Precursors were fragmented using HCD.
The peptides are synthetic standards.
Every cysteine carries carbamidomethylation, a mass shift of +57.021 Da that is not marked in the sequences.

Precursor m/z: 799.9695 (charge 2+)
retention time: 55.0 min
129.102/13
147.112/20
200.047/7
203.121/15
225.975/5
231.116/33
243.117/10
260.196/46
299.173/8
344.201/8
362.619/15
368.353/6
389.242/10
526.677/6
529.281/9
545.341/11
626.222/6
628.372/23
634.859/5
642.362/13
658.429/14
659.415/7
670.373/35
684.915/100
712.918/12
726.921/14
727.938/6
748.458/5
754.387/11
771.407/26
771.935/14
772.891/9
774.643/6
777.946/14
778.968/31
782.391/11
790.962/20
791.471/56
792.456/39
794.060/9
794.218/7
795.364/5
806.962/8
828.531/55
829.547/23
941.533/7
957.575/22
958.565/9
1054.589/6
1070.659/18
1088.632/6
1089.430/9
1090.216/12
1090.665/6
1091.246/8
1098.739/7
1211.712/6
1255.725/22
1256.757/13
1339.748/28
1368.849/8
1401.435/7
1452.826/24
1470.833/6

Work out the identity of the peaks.
129.10: y1-H2O, 147.11: y1, 203.12: a2, 231.12: b2, 260.20: y2, 299.17: internal IGQ, 344.20: b3, 389.24: y3, 529.28: b5, 545.34: y4, 628.37: y11^2, 642.36: b6, 658.43: y5, 670.37: b12^2, 684.92: y12^2, 726.92: b13^2, 754.39: b7-NH3, 771.41: b7, 790.96: precursor-H2O^2, 828.53: y7, 957.58: y8, 1054.59: b10, 1070.66: y9, 1255.73: y11, 1339.75: b12, 1452.83: b13

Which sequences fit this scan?
  MVIGQLEGILRELK [high]

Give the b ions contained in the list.
b2, b3, b5, b6, b7, b10, b12 and b13.

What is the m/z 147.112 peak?
m/z 147.112 is labelled y1, which refers to the last residue (K), charge 1+.